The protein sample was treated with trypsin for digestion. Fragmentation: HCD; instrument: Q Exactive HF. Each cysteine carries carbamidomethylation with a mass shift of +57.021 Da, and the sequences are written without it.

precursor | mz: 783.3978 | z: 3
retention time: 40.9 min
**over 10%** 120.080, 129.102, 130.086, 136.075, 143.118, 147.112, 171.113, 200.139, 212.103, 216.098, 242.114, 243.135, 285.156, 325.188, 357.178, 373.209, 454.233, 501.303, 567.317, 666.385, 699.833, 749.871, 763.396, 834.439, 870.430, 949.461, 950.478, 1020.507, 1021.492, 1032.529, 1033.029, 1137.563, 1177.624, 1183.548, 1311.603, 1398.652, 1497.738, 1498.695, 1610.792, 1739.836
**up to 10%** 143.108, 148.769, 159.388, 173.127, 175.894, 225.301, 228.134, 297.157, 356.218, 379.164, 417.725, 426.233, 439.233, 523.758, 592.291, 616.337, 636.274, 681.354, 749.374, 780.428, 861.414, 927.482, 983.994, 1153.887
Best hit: AVNPNIEIVSQYADAFDKPEK
Estimated confidence: very high, 99%
PTMs: none
Calculated mass: 2347.1696 Da
Error: +0.8 ppm
Share of listed intensity explained: 82%
Bonds covered: 17 of 20
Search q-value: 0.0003
Order not shown by the fragments: A1-V2, N5-I6, P19-E20
Peak assignments: F immonium 120.080, y1-H2O 129.102, y1-NH3 130.086, Y immonium 136.075, a2 143.118, y1 147.112, b2 171.113, int. NI-CO 200.139, int. NP 212.103, int. SQ 216.098, int. NI 228.134, int. IE 243.135, b3 285.156, int. PNI 325.188, int. IEI 356.218, int. NIE 357.178, y3 373.209, int. SQY 379.164, y7 2+ 417.725, int. NPNI 439.233, int. PNIE 454.233, y4 501.303, int. PNIEI 567.317, y10 2+ 592.291, y5 616.337, int. PNIEIV 666.385, y12 2+ 699.833, y13 2+ 749.374, y6 763.396, y7 834.439, y15-H2O 2+ 861.414, y15 2+ 870.430, y8 949.461, y17 2+ 983.994, y9 1020.507, y18 2+ 1032.529, y18 2+ isotope 1033.029, y10 1183.548, y11 1311.603, y12 1398.652, y13 1497.738, y14 1610.792, y15 1739.836